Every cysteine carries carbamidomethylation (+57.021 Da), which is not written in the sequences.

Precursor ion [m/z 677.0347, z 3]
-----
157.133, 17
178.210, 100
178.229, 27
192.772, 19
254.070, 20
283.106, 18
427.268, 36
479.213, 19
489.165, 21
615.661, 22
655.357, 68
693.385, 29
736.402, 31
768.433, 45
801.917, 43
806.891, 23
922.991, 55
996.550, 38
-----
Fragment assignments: {"y5": 655.357, "y6": 768.433, "y8": 996.550, "y12^2": 736.402, "y13^2": 801.917, "y14^2": 922.991, "y14^3": 615.661, "b3": 427.268, "a2": 157.133}
Sequence: ALK[+114.0429]MSPYKDILETHLR 0.90
Mods: a diglycine remnant of ubiquitin on K3
Chemical formula: C90H149N25O26S
Share of listed intensity explained: 56%
Backbone bonds with an ion: 6 of 15
Protein match: DNA-dependent protein kinase catalytic subunit (PRKDC, P78527)
Protein positions: 1405-1420
Taxon: Homo sapiens
Observed mass: 2028.082 Da
Order not fixed by the main ion series: A1-L2, S5-K8, D9-I10, E12-R16

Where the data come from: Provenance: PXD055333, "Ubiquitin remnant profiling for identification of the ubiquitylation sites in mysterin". Sample: Homo sapiens. Conditions of this sample: strain: HEK293T; material: cells; extract: K-ε-GG ubiquitin remnant peptide enrichment. Proteolysis: trypsin. The spectra come from Orbitrap Fusion Lumos, and fragmentation was by HCD.